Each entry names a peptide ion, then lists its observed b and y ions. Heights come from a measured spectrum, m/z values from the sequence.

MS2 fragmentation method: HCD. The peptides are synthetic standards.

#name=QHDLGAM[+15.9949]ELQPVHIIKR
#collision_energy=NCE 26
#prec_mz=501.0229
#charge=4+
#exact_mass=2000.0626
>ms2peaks
175.119 (7) "y_1"
266.125 (3) "b_2"
276.132 (1) "b_5^2"
288.192 (2) "y_7^3"
303.214 (3) "y_2"
311.651 (7) "b_6^2"
333.724 (16) "y_5^2"
368.573 (2) "y_9^3"
381.152 (3) "b_3"
383.258 (3) "y_6^2"
385.169 (23) "b_7^2"
416.298 (7) "y_3"
431.785 (94) "y_7^2"
449.690 (19) "b_8^2"
460.599 (34) "y_11^3"
484.278 (6) "y_12^3"
494.236 (5) "b_4"
495.814 (24) "y_8^2"
506.232 (4) "b_9^2"
529.382 (11) "y_4"
551.257 (18) "b_5"
552.356 (53) "y_9^2"
570.261 (2) "b_10^2"
616.877 (100) "y_10^2"
622.294 (72) "b_6"
666.441 (14) "y_5"
690.395 (26) "y_11^2"
725.914 (3) "y_12^2"
754.424 (2) "y_13^2"
765.509 (3) "y_6"
769.330 (8) "b_7"
862.562 (34) "y_7"
898.372 (16) "b_8"
990.621 (3) "y_8"
1011.456 (2) "b_9"

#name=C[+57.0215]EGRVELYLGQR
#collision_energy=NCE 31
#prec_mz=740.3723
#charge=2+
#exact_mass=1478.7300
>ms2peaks
175.119 (44) "y_1"
290.081 (11) "b_2"
303.178 (5) "y_2"
347.102 (3) "b_3"
360.199 (12) "y_3"
422.703 (3) "b_7^2"
473.283 (12) "y_4"
503.203 (12) "b_4"
567.325 (5) "y_9^2"
595.836 (100) "y_10^2"
602.271 (5) "b_5"
636.346 (16) "y_5"
660.357 (3) "y_11^2"
749.430 (25) "y_6"
844.398 (11) "b_7"
878.473 (22) "y_7"
977.541 (28) "y_8"
1007.461 (20) "b_8"
1120.546 (19) "b_9"
1177.567 (9) "b_10"
1305.626 (16) "b_11"

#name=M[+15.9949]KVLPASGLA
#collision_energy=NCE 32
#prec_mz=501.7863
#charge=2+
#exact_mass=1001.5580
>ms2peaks
203.139 (13) "y_2"
260.160 (3) "y_3"
276.138 (6) "b_2"
293.175 (5) "b_5^2"
328.694 (3) "b_6^2"
347.193 (2) "y_4"
372.210 (3) "b_7^2"
375.206 (11) "b_3"
400.720 (7) "b_8^2"
488.290 (26) "b_4"
515.282 (15) "y_6"
585.343 (1) "b_5"
628.366 (3) "y_7"
656.380 (8) "b_6"
743.412 (6) "b_7"
800.433 (100) "b_8"
913.518 (2) "b_9"

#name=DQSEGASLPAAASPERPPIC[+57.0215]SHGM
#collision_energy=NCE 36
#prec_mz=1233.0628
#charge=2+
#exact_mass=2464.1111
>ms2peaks
244.093 (88) "b_2"
331.125 (37) "b_3"
344.139 (53) "y_3"
431.171 (23) "y_4"
460.167 (21) "b_4"
517.189 (16) "b_5"
588.226 (39) "b_6"
591.201 (33) "y_5"
675.258 (35) "b_7"
684.313 (5) "y_12^2"
755.350 (9) "y_14^2"
788.342 (18) "b_8"
790.869 (5) "y_15^2"
801.338 (9) "y_7"
839.395 (100) "y_16^2"
895.937 (19) "y_17^2"
898.391 (79) "y_8"
939.453 (14) "y_18^2"
1003.483 (16) "y_20^2"
1054.492 (30) "y_9"
1111.520 (7) "y_22^2"
1175.549 (7) "y_23^2"
1280.587 (63) "y_11"
1367.620 (40) "y_12"
1438.657 (28) "y_13"
1509.694 (12) "y_14"
1677.784 (44) "y_16"

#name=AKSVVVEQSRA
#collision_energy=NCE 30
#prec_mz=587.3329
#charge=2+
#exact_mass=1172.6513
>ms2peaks
200.139 (45) "b_2"
287.171 (10) "b_3"
333.188 (5) "y_3"
386.240 (10) "b_4"
461.247 (9) "y_4"
485.308 (7) "b_5"
542.809 (6) "b_10^2"
551.814 (18) "y_10^2"
584.377 (4) "b_6"
590.289 (24) "y_5"
689.358 (44) "y_6"
788.426 (61) "y_7"
887.495 (22) "y_8"
974.527 (100) "y_9"

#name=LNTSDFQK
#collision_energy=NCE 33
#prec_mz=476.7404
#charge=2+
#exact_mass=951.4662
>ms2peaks
147.113 (36) "y_1"
228.134 (48) "b_2"
275.171 (26) "y_2"
329.182 (4) "b_3"
422.240 (45) "y_3"
537.267 (27) "y_4"
624.299 (51) "y_5"
725.346 (100) "y_6"
839.389 (64) "y_7"

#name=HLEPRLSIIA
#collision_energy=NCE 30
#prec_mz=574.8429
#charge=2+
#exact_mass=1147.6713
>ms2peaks
203.139 (19) "y_2"
251.150 (100) "b_2"
380.193 (17) "b_3"
417.235 (15) "b_7^2"
473.777 (54) "b_8^2"
530.319 (74) "b_9^2"
746.431 (5) "b_6"
769.493 (76) "y_7"
833.463 (7) "b_7"
898.536 (100) "y_8"
946.547 (36) "b_8"
1011.620 (56) "y_9"

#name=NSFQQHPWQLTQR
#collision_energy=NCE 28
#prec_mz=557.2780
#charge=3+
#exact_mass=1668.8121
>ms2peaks
175.119 (3) "y_1"
202.082 (26) "b_2"
303.178 (2) "y_2"
349.151 (9) "b_3"
404.225 (12) "y_3"
416.227 (1) "y_6^2"
464.754 (32) "y_7^2"
517.309 (18) "y_4"
533.283 (18) "y_8^2"
597.312 (13) "y_9^2"
645.368 (15) "y_5"
661.342 (28) "y_10^2"
734.876 (100) "y_11^2"
742.327 (1) "b_6"
778.392 (38) "y_12^2"
831.447 (7) "y_6"
928.500 (57) "y_7"
1065.559 (9) "y_8"

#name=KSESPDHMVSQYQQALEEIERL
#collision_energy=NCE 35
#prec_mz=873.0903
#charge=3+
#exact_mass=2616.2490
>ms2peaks
132.102 (14) "y_1"
216.134 (7) "b_2"
288.203 (26) "y_2"
391.177 (75) "b_7^2"
417.246 (20) "y_3"
456.698 (35) "b_8^2"
506.232 (27) "b_9^2"
530.330 (26) "y_4"
613.777 (28) "b_11^2"
644.289 (31) "b_6"
659.372 (52) "y_5"
695.309 (19) "b_12^2"
759.338 (11) "b_13^2"
781.348 (51) "b_7"
788.415 (100) "y_6"
901.499 (100) "y_7"
912.388 (22) "b_8"
972.536 (100) "y_8"
987.491 (16) "y_16^2"
1011.456 (27) "b_9"
1098.488 (19) "b_10"
1100.595 (66) "y_9"
1226.547 (14) "b_11"
1228.653 (28) "y_10"
1389.610 (11) "b_12"
1391.717 (12) "y_11"

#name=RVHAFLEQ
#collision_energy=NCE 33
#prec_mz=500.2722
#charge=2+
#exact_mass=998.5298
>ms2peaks
147.076 (79) "y_1"
232.640 (14) "b_4^2"
256.177 (6) "b_2"
276.119 (10) "y_2"
306.174 (59) "b_5^2"
362.716 (27) "b_6^2"
389.203 (4) "y_3"
393.236 (22) "b_3"
427.238 (23) "b_7^2"
464.273 (49) "b_4"
611.341 (100) "b_5"
724.425 (67) "b_6"
744.367 (2) "y_6"
853.468 (77) "b_7"

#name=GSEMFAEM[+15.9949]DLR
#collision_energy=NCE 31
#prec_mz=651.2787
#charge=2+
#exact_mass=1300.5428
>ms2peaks
145.061 (13) "b_2"
175.119 (18) "y_1"
274.103 (48) "b_3"
288.203 (17) "y_2"
403.230 (7) "y_3"
405.144 (11) "b_4"
449.210 (9) "y_7^2"
514.731 (2) "y_8^2"
550.265 (18) "y_4"
552.212 (2) "b_5"
623.249 (1) "b_6"
679.308 (42) "y_5"
750.345 (100) "y_6"
897.413 (97) "y_7"
1028.454 (28) "y_8"
1157.497 (2) "y_9"

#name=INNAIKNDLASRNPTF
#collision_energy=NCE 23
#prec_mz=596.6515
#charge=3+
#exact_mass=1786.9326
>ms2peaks
166.086 (100) "y_1"
228.134 (33) "b_2"
342.177 (8) "b_3"
364.187 (17) "y_3"
413.214 (17) "b_4"
442.235 (42) "b_8^2"
498.777 (17) "b_9^2"
526.298 (42) "b_5"
534.296 (8) "b_10^2"
688.370 (17) "y_12^2"
712.884 (67) "b_13^2"
721.363 (58) "y_6"
723.889 (25) "y_13^2"
780.910 (58) "y_14^2"
792.400 (67) "y_7"
811.934 (100) "b_15^2"
837.932 (42) "y_15^2"
883.463 (25) "b_8"

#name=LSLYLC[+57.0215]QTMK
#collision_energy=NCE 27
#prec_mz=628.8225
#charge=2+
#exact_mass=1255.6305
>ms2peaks
147.113 (16) "y_1"
201.123 (33) "b_2"
314.207 (14) "b_3"
472.222 (18) "y_7^2"
477.271 (8) "b_4"
507.260 (7) "y_4"
528.764 (26) "y_8^2"
667.290 (45) "y_5"
780.374 (91) "y_6"
943.438 (100) "y_7"
1056.522 (43) "y_8"
1143.554 (42) "y_9"

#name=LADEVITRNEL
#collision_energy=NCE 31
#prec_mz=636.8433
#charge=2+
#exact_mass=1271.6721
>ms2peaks
132.102 (11) "y_1"
185.128 (27) "b_2"
300.155 (32) "b_3"
429.198 (23) "b_4"
528.266 (11) "b_5"
531.289 (12) "y_4"
632.336 (53) "y_5"
745.420 (100) "y_6"
844.489 (42) "y_7"
898.499 (14) "b_8"
973.531 (29) "y_8"
1088.558 (67) "y_9"
1159.595 (27) "y_10"